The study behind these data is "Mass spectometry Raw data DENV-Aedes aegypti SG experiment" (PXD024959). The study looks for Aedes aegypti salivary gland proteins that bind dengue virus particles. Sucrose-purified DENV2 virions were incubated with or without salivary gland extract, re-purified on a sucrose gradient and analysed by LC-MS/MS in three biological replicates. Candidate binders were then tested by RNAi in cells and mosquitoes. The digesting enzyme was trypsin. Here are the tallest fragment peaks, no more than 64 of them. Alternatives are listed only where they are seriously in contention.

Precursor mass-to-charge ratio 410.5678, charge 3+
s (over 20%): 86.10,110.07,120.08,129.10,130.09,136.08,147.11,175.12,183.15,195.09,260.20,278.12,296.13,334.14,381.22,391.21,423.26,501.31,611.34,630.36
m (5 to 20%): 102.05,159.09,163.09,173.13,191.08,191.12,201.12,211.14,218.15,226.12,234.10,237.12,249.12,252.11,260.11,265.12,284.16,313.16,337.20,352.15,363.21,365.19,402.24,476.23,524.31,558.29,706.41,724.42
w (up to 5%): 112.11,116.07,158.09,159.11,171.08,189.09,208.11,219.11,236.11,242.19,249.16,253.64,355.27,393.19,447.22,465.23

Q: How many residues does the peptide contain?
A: The peptide has 11 residues.

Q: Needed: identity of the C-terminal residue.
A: K, lysine.

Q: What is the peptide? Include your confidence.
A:
* HGTIPLSTYLK (confidence 99%)

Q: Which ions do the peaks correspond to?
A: 147.11 y1, 260.20 y2, 423.26 y3, 524.31 y4, 611.34 y5, 724.42 y6, 195.09 b2, 296.13 b3, 253.64 b5^2+, 129.10 y1-H2O, 130.09 y1-NH3, 242.19 y2-H2O, 706.41 y6-H2O, 278.12 b3-H2O, 391.21 b4-H2O, 171.08 internal-ST-H2O, 173.13 internal-LS-CO, 183.15 internal-IP-CO, 189.09 internal-ST, 201.12 internal-LS, 211.14 internal-IP, 237.12 internal-TY-CO, 265.12 internal-TY, 334.14 internal-STY-H2O, 352.15 internal-STY, 465.23 internal-LSTY, 86.10 L/I immonium, 110.07 H immonium, 136.08 Y immonium

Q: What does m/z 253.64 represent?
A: m/z 253.64 represents b5^2+, namely the first 5 residues (HGTIP), charge 2+.

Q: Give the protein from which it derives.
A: Large ribosomal subunit protein eL21 (AaeL_AAEL007715, Q0IEY4, Aedes aegypti), residues 22 to 32.